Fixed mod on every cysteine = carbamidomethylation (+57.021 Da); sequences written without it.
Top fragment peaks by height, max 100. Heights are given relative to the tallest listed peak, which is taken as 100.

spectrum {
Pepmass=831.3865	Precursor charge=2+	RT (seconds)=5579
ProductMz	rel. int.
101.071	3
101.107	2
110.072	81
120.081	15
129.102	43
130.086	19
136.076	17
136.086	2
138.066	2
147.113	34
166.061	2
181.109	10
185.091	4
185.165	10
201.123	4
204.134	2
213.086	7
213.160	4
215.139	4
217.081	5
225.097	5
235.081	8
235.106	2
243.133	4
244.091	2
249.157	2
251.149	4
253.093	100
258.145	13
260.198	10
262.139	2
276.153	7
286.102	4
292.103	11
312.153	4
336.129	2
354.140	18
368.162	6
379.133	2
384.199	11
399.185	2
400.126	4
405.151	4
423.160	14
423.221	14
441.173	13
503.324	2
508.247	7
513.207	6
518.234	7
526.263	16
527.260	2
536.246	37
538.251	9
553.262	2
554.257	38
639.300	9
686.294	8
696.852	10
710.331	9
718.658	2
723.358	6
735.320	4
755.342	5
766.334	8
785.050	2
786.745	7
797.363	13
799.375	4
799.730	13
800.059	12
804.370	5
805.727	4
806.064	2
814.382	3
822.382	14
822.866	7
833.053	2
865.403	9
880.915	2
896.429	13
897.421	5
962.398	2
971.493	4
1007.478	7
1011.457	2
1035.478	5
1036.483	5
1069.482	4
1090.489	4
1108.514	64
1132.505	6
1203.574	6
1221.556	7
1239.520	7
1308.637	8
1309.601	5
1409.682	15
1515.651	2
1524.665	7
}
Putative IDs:
#1 HDTSLPDVSATDFEK (confidence 99%)
Mods: none
Elemental formula: C71H108N18O28
Monoisotopic mass: 1660.7580 Da
Bond coverage: 13 of 14
Species: Homo sapiens
Observed mass: 1660.758 Da
Fragment matches: 147.113 [y1]; 276.153 [y2]; 423.221 [y3]; 538.251 [y4]; 639.300 [y5]; 710.331 [y6]; 797.363 [y7]; 399.185 [y7++]; 896.429 [y8]; 1011.457 [y9]; 1108.514 [y10]; 1308.637 [y12]; 1409.682 [y13]; 253.093 [b2]; 354.140 [b3]; 441.173 [b4]; 554.257 [b5]; 766.334 [b7]; 865.403 [b8]; 1515.651 [b14]; 129.102 [y1-H2O]; 130.086 [y1-NH3]; 258.145 [y2-H2O]; 1090.489 [y10-H2O]; 1203.574 [y11-H2O]; 235.081 [b2-H2O]; 336.129 [b3-H2O]; 423.160 [b4-H2O]; 536.246 [b5-H2O]; 1221.556 [b12-H2O]; 225.097 [a2]; 526.263 [a5]; 822.382 [precursor-H2O++]; 822.866 [precursor-NH3++]; 185.091 [int PD-CO]; 201.123 [int SL]; 213.086 [int PD]; 217.081 [int DT]; 312.153 [int PDV]; 101.107 [immonium K]; 110.072 [immonium H]; 120.081 [immonium F]

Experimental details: Organism of origin: Homo sapiens. Conditions of this sample: method: Q Exactive, LC-MS/MS. Fragmented by HCD.